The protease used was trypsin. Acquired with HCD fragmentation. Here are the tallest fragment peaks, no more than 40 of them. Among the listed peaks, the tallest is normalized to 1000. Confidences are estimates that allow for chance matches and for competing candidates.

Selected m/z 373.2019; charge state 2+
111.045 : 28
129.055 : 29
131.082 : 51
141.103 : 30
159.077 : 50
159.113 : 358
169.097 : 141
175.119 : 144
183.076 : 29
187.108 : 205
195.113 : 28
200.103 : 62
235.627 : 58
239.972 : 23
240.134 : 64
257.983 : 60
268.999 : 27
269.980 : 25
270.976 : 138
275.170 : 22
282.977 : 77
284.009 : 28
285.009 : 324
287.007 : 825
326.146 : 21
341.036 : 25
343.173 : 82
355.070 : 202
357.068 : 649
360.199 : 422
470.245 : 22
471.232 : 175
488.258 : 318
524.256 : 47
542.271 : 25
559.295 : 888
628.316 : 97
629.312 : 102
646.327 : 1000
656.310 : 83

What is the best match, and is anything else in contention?
VSAQGQR
ID confidence: high
Lower-ranked matches: none in contention

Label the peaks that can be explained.
internal-SA-CO at 131.082 | internal-SA at 159.077 | a2 at 159.113 | b2-H2O at 169.097 | y1 at 175.119 | b2 at 187.108 | internal-AQ at 200.103 | b3-H2O at 240.134 | y3-NH3 at 343.173 | y3 at 360.199 | y4-H2O at 470.245 | y4-NH3 at 471.232 | y4 at 488.258 | y5-NH3 at 542.271 | y5 at 559.295 | y6-H2O at 628.316 | y6 at 646.327

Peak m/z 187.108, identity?
The signal at m/z 187.108 corresponds to b2, namely the first 2 residues (VS), charge 1+.

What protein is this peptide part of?
Apoptosis facilitator Bcl-2-like protein 14 (BCL2L14, Q9BZR8), residues 112 to 118.

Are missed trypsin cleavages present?
Zero missed sites.